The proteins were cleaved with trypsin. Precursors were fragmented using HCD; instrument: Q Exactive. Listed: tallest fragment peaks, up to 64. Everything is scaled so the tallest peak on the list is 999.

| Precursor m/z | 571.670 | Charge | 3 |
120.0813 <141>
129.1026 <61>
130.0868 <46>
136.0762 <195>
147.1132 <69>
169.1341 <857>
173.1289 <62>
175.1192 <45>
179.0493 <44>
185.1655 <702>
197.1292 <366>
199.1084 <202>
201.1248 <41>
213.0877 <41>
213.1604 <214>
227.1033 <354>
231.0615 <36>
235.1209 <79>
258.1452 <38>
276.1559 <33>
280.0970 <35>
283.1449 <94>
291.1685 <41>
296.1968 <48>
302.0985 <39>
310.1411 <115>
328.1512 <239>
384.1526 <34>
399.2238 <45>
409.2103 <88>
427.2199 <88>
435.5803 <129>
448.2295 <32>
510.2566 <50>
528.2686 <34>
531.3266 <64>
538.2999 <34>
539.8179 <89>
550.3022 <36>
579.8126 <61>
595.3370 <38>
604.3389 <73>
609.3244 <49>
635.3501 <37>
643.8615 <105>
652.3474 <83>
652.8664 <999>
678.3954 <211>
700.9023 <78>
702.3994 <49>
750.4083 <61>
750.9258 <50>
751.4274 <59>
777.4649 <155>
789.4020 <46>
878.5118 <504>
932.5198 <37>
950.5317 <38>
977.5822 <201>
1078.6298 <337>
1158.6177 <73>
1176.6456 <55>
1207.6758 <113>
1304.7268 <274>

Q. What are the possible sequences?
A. LVPVPETVTVFRVEK
How sure: 0.99

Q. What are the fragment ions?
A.
652.8664 → y11++
169.1341 → int(VP-CO)
185.1655 → a2
878.5118 → y7
197.1292 → int(VP)
227.1033 → int(PE)
1078.6298 → y9
1304.7268 → y11
328.1512 → int(PET)
213.1604 → b2
678.3954 → y5
199.1084 → int(PE-CO)
977.5822 → y8
777.4649 → y6
120.0813 → immonium F
310.1411 → int(PET-H2O)
1207.6758 → y10
643.8615 → y11-H2O++
539.8179 → y9++
427.2199 → int(VPET)
604.3389 → y10++
147.1132 → y1
531.3266 → y4
173.1289 → int(TV-CO)
129.1026 → y1-H2O
751.4274 → y13++ isotope
750.9258 → y13++
702.3994 → y12++
296.1968 → int(VPV)
130.0868 → y1-NH3
201.1248 → int(TV)
595.3370 → y10-H2O++
258.1452 → y2-H2O
528.2686 → int(PETVT)
276.1559 → y2

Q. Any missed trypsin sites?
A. 1, located after R12.

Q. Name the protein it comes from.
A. Berberine bridge enzyme-like 21 (At4g20840, Q9SVG3, Arabidopsis thaliana), residues 253 to 267 (shared; other genes: 3).

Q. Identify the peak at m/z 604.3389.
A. For m/z 604.3389, the assignment is y10++: the last 10 residues (ETVTVFRVEK), charge 2+.

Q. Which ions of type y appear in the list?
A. y1, y2, y4, y5, y6, y7, y8, y9, y10, y11, y12 and y13.